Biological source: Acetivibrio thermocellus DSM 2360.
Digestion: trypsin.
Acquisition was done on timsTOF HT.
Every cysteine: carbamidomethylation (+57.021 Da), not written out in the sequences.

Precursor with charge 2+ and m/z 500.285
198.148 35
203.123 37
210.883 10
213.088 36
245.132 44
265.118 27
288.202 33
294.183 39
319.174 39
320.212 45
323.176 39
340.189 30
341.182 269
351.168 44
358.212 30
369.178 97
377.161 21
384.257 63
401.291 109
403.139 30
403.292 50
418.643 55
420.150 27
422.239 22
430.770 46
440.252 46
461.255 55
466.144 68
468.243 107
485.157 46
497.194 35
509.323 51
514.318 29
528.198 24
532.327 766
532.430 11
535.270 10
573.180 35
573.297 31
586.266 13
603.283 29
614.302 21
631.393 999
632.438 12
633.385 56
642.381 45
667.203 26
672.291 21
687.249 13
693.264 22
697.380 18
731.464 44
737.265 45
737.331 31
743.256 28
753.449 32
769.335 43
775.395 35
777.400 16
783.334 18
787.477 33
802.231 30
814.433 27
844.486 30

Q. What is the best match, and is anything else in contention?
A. [Gln->pyro-Glu]-QTGVVMLLR
Certainty: very strong, 98%
Competing matches: none

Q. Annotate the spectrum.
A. y2 at 288.202, y3 at 401.291, y4 at 532.327, y5 at 631.393, y7 at 787.477, b2 at 213.088, b4 at 369.178, b5 at 468.243, y3-NH3 at 384.257, y4-H2O at 514.318, b4-H2O at 351.168, a4 at 341.182, a5 at 440.252, ML internal at 245.132, MLL internal at 358.212

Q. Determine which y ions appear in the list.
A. y2, y3, y4, y5 and y7.

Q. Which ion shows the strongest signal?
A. The signal at m/z 631.393 is annotated y5: the last 5 residues (VMLLR), charge 1+.

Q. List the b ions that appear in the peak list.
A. b2, b4 and b5.